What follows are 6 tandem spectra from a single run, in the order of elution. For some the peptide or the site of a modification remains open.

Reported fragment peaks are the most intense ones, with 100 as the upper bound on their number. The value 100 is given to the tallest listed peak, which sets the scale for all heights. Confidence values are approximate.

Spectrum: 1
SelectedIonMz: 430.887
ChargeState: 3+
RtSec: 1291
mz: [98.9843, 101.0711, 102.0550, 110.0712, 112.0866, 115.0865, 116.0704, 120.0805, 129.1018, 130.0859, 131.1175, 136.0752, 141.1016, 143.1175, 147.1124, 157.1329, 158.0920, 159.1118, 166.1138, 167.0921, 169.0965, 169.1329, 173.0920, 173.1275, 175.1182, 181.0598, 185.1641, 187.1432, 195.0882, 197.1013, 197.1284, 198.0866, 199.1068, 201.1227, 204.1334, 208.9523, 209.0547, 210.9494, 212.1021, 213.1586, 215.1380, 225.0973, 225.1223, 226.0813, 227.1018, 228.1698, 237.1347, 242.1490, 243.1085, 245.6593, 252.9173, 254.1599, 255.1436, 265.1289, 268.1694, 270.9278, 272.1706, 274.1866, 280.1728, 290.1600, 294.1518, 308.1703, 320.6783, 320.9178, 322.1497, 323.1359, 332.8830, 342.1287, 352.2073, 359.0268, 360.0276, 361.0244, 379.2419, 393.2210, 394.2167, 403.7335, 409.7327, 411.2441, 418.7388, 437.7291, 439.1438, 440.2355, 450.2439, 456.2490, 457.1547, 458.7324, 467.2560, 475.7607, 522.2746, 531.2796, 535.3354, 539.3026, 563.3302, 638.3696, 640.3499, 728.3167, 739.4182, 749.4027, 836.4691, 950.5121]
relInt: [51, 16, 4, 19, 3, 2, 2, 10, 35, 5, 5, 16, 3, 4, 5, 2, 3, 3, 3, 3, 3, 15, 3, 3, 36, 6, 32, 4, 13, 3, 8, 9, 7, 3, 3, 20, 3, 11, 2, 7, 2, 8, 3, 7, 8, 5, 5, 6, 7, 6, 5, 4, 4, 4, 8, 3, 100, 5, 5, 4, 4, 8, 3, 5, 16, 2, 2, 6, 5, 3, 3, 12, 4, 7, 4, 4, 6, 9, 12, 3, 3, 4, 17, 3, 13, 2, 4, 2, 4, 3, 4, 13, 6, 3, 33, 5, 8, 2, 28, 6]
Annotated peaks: 175.1182 (y1 +R); 272.1706 (y2 +P); 728.3167 (y6); 393.2210 (b3 +[+57.0215]-VVH); 450.2439 (b4 +G); 563.3302 (b5 +I); 158.0920 (y1-NH3); 254.1599 (y2-H2O); 255.1436 (y2-NH3); 129.1018 (a1); 228.1698 (a2); 535.3354 (a5); 308.1703 (int HGI); 342.1287 (int PED); 457.1547 (int PEDD); 102.0550 (imm E); 110.0712 (imm H); 112.0866 (imm R-NH3)
Peptide matches: {"[+57.0215]-VVHGIPEDDPR": "30%", "VVH[+57.0215]GIPEDDPR": "20%"}
Positional isomers that this scan does not fully resolve.

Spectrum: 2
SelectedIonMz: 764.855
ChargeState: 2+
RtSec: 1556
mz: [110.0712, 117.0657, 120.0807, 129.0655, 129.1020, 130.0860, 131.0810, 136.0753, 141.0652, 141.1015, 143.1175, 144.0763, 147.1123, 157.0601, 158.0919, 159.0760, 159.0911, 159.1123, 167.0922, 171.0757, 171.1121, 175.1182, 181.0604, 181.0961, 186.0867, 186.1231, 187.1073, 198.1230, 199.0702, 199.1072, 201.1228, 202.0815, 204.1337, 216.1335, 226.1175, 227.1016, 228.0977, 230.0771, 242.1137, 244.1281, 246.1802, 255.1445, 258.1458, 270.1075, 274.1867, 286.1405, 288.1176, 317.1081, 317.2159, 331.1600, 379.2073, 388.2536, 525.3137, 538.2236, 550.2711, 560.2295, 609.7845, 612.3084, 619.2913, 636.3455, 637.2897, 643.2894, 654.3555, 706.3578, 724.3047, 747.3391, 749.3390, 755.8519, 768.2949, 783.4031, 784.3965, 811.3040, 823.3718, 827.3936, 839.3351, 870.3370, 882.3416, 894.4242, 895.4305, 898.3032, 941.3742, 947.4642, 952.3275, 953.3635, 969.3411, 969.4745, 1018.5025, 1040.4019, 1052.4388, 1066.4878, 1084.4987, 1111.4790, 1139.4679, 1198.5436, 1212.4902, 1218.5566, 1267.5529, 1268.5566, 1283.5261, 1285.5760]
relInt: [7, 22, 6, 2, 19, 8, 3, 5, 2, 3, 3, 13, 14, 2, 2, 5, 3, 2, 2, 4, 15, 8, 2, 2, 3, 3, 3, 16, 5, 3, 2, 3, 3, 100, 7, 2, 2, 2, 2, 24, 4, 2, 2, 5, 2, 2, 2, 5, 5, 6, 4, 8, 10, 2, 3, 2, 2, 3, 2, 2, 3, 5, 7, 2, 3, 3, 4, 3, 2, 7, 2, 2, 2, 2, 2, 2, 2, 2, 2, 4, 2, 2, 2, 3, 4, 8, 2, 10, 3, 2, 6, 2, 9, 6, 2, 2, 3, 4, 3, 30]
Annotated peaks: 147.1123 (y1 +K); 246.1802 (y2 +V); 317.2159 (y3 +A); 388.2536 (y4 +A); 525.3137 (y5 +H); 654.3555 (y6 +E); 783.4031 (y7 +E); 969.4745 (y8 +W); 1084.4987 (y9 +D); 1198.5436 (y10 +N); 1285.5760 (y11 +S); 643.2894 (y11²⁺); 244.1281 (b2 +[+57.0215]-SV); 331.1600 (b3 +S); 560.2295 (b5 +ND); 1212.4902 (b10); 1283.5261 (b11 +A); 129.1020 (y1-H2O); 130.0860 (y1-NH3); 636.3455 (y6-H2O); 1066.4878 (y9-H2O); 1268.5566 (y11-NH3); 226.1175 (b2-H2O); 117.0657 (a1); 216.1335 (a2); 755.8519 (p-H2O²⁺); 143.1175 (int AV-CO); 159.1123 (int VS-CO); 171.1121 (int AV); 187.1073 (int VS); 202.0815 (int SN); 230.0771 (int ND); 317.1081 (int SND); 379.2073 (int HAAV); 110.0712 (imm H); 159.0911 (imm W)
Peptide matches: {"[+57.0215]-SVSNDWEEHAAVK": "55%"}

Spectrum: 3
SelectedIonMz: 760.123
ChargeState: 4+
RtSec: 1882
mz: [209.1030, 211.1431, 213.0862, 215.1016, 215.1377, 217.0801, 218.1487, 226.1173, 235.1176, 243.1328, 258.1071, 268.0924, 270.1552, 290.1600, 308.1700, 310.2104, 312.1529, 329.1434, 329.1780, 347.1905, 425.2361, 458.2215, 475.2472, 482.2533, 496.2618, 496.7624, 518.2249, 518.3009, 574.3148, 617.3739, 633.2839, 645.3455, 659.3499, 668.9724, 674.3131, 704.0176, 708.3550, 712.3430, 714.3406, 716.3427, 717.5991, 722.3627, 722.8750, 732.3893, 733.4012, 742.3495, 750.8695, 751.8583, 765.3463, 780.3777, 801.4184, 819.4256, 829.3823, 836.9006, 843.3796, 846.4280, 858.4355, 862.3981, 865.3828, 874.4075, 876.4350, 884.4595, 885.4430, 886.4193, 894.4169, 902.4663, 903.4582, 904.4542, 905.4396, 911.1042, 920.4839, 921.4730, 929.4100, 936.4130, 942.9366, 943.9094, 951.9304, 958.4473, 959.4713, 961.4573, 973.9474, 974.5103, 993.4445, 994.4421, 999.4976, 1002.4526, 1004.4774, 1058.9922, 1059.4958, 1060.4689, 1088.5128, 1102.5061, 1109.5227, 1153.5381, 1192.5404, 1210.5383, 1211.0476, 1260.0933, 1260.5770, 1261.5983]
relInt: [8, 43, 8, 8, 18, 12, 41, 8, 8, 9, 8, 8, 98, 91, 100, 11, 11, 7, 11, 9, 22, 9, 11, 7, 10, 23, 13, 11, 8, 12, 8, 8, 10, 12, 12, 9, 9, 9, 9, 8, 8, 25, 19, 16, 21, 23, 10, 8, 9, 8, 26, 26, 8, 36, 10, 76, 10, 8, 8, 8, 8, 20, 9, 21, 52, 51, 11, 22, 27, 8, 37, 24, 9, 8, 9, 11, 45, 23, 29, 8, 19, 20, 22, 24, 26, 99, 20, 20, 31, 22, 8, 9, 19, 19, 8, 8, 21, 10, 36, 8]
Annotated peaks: 218.1487 (y2 +AK); 347.1905 (y3 +E); 475.2472 (y4 +Q); 574.3148 (y5 +V); 645.3455 (y6 +A); 902.4663 (y8 +EQ); 999.4976 (y9 +P); 722.3627 (y12²⁺ +C[+57.0215]KR); 836.9006 (y14²⁺ +ND); 894.4169 (y15²⁺ +D); 951.9304 (y16²⁺ +D); 1002.4526 (y17²⁺ +T); 1058.9922 (y18²⁺ +L); 1109.5227 (y19²⁺ +T); 1210.5383 (y21²⁺ +DS); 1260.0933 (y22²⁺ +V); 308.1700 (b3 +GIH); 518.3009 (b5 +PI); 617.3739 (b6 +V); 732.3893 (b7 +D); 819.4256 (b8 +S); 920.4839 (b9 +T); 712.3430 (b19³⁺); 329.1780 (y3-H2O); 458.2215 (y4-NH3); 884.4595 (y8-H2O); 885.4430 (y8-NH3); 942.9366 (y16-H2O²⁺); 993.4445 (y17-H2O²⁺); 290.1600 (b3-H2O); 801.4184 (b8-H2O); 1059.4958 (b19-NH3²⁺); 211.1431 (int PI); 215.1016 (int VD); 215.1377 (int TL); 217.0801 (int TD); 235.1176 (int HP); 258.1071 (int EQ); 310.2104 (int PIV); 329.1434 (int EQA); 425.2361 (int PIVD); 1211.0476 (y21²⁺+i)
Peptide matches: {"GIHPIVDSTLTDDNDC[+57.0215]KRPEQAVQEAK at M+1": "99%"}
Mods: carbamidomethylation on C16
Elemental formula: C126H206N38O47S
Species: Phaeodactylum tricornutum

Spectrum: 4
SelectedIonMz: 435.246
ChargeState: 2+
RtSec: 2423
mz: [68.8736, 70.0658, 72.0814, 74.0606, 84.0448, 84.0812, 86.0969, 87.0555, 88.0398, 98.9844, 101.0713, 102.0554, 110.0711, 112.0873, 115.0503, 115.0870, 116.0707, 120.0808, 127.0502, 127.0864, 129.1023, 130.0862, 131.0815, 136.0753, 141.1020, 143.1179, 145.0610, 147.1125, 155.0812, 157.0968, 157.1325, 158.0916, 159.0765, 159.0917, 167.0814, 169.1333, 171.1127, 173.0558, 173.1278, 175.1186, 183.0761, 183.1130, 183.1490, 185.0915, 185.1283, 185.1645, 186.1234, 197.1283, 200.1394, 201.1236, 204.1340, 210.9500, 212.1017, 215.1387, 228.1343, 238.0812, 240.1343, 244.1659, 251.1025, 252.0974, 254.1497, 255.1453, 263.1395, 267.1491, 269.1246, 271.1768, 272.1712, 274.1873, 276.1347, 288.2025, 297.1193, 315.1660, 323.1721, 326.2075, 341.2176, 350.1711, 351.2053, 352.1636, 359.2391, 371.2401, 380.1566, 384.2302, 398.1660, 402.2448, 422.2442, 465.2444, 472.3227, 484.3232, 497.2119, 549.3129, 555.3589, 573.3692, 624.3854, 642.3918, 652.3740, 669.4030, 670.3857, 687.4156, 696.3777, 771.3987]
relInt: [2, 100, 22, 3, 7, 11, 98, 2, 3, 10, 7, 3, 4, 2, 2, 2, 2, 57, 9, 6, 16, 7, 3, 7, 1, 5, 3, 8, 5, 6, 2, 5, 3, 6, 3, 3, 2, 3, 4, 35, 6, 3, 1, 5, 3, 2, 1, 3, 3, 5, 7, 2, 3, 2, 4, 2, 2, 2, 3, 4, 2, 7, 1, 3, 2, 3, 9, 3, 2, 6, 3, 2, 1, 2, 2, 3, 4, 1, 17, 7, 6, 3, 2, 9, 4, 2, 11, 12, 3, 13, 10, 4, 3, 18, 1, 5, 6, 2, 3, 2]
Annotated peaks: 175.1186 (y1 +R); 288.2025 (y2 +I); 359.2391 (y3 +A); 472.3227 (y4 +I); 573.3692 (y5 +T); 687.4156 (y6 +N); 183.0761 (b2 +[+27.9949]-GP); 297.1193 (b3 +N); 398.1660 (b4 +T); 158.0916 (y1-NH3); 271.1768 (y2-NH3); 555.3589 (y5-H2O); 669.4030 (y6-H2O); 670.3857 (y6-NH3); 380.1566 (b4-H2O); 155.0812 (a2); 269.1246 (a3); 157.1325 (int IA-CO); 185.1283 (int IA); 197.1283 (int TI-H2O); 212.1017 (int PN); 215.1387 (int TI); 70.0658 (imm P); 74.0606 (imm T); 86.0969 (imm L/I); 87.0555 (imm N); 112.0873 (imm R-NH3)
Peptide matches: {"[+27.9949]-GPNTIAIR": "85%"}
Mods: formylation on the N-terminus
Elemental formula: C37H64N12O12

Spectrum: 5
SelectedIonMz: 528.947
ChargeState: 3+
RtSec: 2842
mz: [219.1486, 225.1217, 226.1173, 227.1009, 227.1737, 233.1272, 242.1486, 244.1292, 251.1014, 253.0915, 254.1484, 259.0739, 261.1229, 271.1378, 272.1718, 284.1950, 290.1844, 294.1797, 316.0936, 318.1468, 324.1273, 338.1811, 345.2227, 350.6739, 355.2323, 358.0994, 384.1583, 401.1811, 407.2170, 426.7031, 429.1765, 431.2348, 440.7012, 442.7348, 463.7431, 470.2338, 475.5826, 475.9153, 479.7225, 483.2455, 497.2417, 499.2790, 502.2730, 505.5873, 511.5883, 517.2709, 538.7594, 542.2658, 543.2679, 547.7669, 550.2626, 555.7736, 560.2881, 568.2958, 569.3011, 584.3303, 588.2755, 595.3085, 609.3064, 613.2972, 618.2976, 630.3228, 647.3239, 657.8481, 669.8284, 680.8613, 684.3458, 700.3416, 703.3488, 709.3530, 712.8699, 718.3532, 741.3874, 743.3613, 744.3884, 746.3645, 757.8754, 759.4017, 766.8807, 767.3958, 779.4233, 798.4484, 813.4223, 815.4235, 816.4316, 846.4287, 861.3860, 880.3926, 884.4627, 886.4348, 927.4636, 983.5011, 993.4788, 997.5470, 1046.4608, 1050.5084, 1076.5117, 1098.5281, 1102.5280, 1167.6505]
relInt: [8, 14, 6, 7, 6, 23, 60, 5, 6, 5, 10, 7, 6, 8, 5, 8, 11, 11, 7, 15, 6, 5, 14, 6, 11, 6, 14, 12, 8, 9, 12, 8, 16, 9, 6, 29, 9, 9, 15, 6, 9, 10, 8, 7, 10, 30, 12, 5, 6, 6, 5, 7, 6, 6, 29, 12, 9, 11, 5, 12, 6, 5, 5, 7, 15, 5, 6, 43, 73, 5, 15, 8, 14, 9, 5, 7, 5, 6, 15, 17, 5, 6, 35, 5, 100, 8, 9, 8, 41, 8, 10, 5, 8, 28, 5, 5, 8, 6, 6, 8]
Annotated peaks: 470.2338 (y3 +H[+57.0215]EK); 569.3011 (y4 +V); 700.3416 (y5 +M); 350.6739 (y5²⁺); 813.4223 (y6 +L); 407.2170 (y6²⁺); 884.4627 (y7 +A); 442.7348 (y7²⁺); 997.5470 (y8 +L); 499.2790 (y8²⁺); 1167.6505 (y10 +GI); 584.3303 (y10²⁺); 657.8481 (y11²⁺ +M[+15.9949]); 271.1378 (b3 +AAQ); 588.2755 (b6 +M[+15.9949]GI); 712.8699 (y12-H2O²⁺); 560.2881 (a6); 284.1950 (int GIL); 318.1468 (int M[+15.9949]GI); 355.2323 (int GILA)
Peptide matches: {"AAQM[+15.9949]GILALMVH[+57.0215]EK": "55%", "AAQM[+15.9949]GILALMVHE[+57.0215]K": "20%"}
Positional isomers that this scan does not fully resolve.

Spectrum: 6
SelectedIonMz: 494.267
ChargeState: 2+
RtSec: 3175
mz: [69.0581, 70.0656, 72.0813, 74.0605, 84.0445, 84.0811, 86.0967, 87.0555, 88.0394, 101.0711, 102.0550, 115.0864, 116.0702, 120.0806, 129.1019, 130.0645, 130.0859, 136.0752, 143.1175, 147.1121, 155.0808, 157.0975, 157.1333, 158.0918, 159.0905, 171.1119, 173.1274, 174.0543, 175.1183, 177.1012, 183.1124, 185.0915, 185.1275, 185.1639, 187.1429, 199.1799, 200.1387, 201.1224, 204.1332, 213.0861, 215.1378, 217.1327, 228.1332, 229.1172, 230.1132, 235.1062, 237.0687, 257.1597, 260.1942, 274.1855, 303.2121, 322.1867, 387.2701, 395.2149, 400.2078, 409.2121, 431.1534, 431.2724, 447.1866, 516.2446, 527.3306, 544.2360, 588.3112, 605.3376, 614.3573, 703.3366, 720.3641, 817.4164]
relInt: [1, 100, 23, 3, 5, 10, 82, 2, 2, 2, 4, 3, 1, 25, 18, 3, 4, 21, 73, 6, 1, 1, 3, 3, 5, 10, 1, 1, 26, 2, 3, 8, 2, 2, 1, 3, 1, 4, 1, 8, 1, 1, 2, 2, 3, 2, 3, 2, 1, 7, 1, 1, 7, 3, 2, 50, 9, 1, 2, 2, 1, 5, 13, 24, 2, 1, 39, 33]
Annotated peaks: 175.1183 (y1 +R); 274.1855 (y2 +V); 387.2701 (y3 +L); 605.3376 (y4 +W[+31.9898]); 720.3641 (y5 +D); 817.4164 (y6 +P); 409.2121 (y6²⁺); 171.1119 (b2 +GL); 158.0918 (y1-NH3); 257.1597 (y2-NH3); 588.3112 (y4-NH3); 703.3366 (y5-NH3); 400.2078 (y6-H2O²⁺); 143.1175 (a2); 185.0915 (int PD-CO); 213.0861 (int PD); 431.1534 (int PDW[+31.9898]); 447.1866 (int DW[+31.9898]L); 544.2360 (int LPDW[+31.9898]); 70.0656 (imm P); 72.0813 (imm V); 86.0967 (imm L/I); 88.0394 (imm D); 159.0905 (imm W)
Peptide matches: {"GLPDW[+31.9898]LVR": "90%"}
Mods: dioxidation on W5
Elemental formula: C45H70N12O13
Species: Phaeodactylum tricornutum

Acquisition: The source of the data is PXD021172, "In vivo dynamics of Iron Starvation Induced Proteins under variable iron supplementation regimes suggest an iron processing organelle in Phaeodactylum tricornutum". Sampled organism(s): Phaeodactylum tricornutum. Sample details: material: cells. Proteolytic enzyme: trypsin. The instrument in this experiment was Q Exactive Plus.